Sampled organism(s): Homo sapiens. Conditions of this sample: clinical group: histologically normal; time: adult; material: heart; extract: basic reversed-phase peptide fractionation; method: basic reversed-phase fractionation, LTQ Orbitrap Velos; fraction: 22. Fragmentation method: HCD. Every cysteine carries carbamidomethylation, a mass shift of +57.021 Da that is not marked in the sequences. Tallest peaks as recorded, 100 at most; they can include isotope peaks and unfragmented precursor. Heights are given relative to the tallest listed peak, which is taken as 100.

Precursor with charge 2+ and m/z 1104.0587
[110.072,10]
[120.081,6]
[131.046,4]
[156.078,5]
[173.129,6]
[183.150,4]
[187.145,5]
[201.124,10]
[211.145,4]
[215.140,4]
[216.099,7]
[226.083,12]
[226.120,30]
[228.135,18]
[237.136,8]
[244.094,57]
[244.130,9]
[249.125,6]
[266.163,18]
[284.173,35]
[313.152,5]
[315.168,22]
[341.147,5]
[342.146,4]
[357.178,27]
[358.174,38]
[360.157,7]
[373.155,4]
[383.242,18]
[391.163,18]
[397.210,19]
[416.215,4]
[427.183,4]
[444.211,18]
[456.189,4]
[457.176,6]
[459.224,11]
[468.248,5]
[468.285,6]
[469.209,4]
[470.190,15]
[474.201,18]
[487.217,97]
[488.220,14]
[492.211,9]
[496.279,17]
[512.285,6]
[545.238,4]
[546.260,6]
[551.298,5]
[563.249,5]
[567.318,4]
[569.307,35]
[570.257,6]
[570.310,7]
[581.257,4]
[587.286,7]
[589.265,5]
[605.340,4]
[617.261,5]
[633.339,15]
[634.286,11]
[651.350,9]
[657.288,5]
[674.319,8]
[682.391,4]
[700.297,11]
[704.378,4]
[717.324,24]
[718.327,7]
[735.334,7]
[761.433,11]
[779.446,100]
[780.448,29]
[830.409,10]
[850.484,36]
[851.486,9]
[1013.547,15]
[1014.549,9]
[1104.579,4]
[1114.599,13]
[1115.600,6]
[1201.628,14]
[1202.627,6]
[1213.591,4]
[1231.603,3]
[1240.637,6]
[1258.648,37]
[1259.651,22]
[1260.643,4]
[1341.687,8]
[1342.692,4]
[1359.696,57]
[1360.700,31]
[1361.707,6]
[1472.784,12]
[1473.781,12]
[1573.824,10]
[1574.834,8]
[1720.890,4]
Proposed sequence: [Carbamyl]-SLNEFTITGSTYAPIGEVHK
Estimated confidence: 0.99
Theoretical neutral mass: 2206.0906 Da
Precursor error: +5.5 ppm
Backbone bonds with an ion: 18 of 19
From protein: Sarcoplasmic/endoplasmic reticulum calcium ATPase 2 (ATP2A2, P16615)
Location: 378-397
Species: Homo sapiens
Precursor neutral mass: 2206.103 Da
Order taken from the database: H19-K20
Explained peaks: y7 (779.446) | b4 (487.217) | int NE (244.094) | y13 (1359.696) | b3 (358.174) | y12 (1258.648) | y8 (850.484) | y5 (569.307) | y2 (284.173) | y13 13C (1360.700) | b2-H2O (226.120) | y7 13C (780.448) | int LNE (357.178) | b6-H2O (717.324) | y12 13C (1259.651) | int PIGE (397.210) | int NEF (391.163) | int LN (228.135) | y3 (383.242) | y2-H2O (266.163) | int PIGEV (496.279) | y9 (1013.547) | b4-NH3 (470.190) | int PIGEVH (633.339) | b4 13C (488.220) | y11 (1201.628) | y10 (1114.599) | y14 13C (1473.781) | int NE-H2O (226.083) | y14 (1472.784) | y7-H2O (761.433) | a4 (459.224) | b5 (634.286) | y15 (1573.824) | Imm-H (110.072) | b7-H2O (830.409) | int NEFT (492.211) | y9 13C (1014.549) | b2 (244.130) | y8 13C (851.486) | int VH (237.136) | y13-H2O (1341.687) | y15 13C (1574.834) | b6 (735.334) | int NE-CO (216.099) | y5 13C (570.310) | b6-H2O 13C (718.327) | Imm-F (120.081) | y11 13C (1202.627) | y4 (512.285) | y10 13C (1115.600) | int FT (249.125) | y13 13C2 (1361.707) | y12-H2O (1240.637) | y5-H2O (551.298) | b5-NH3 (617.261) | b3-NH3 (341.147) | int TI-CO (187.145) | int TI (215.140) | b4-H2O (469.209) | y6 (682.391) | b1 (131.046) | y16 (1720.890) | int PI (211.145) | y13-H2O 13C (1342.692) | int NEF-H2O (373.155) | int PI-CO (183.150)